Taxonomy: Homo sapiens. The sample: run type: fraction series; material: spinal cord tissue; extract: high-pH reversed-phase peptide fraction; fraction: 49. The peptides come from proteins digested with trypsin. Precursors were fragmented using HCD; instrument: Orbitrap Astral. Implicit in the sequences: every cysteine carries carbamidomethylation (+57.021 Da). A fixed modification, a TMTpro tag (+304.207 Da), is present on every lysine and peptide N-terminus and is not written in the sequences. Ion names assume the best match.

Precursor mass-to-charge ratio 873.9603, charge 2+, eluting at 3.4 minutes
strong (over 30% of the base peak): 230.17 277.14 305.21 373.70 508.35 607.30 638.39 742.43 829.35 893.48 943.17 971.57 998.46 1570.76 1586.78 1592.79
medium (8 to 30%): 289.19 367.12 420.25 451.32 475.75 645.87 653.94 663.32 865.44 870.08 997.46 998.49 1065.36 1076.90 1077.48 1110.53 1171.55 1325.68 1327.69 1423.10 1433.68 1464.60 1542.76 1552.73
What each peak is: 451.32 [y1], 508.35 [y2], 1327.69 [y10], 420.25 [b1], 663.32 [b4], 997.46 [b7], 1110.53 [b8], 865.44 [precursor-NH3(2+)], 305.21 [intact tag]
Leading candidate: DADGNGYIEGK - 99%
Molecular formula: C63[13C]14H121N15[15N]4O26 | Calculated mass: 1745.9081 Da | Error: -1.2 ppm | Share of listed intensity explained: 25% | Backbone bonds with an ion: 6 of 10 | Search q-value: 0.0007 | Protein: Calretinin (CALB2, P22676) | Position in protein: 29-39 | Organism: Homo sapiens | Measured neutral mass: 1745.906 Da | Order not fixed by the main ion series: A2-G4, N5-Y7